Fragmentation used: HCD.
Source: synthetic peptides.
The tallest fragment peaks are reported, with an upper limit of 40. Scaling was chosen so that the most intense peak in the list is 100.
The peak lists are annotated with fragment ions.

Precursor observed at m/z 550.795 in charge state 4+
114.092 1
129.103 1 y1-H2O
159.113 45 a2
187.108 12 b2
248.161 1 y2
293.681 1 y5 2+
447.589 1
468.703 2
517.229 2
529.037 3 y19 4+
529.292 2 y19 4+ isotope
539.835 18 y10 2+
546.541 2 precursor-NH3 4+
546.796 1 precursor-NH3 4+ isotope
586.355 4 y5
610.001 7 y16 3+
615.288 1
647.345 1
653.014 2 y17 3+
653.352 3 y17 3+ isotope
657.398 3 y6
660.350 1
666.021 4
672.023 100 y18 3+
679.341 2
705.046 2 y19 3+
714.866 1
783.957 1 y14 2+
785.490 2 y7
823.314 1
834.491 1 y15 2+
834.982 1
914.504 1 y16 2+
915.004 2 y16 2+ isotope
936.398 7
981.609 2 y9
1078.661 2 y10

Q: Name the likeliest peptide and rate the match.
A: SVGEC[+57.0215]TTHHLPPVKAPLQTK
ID confidence: high, 99%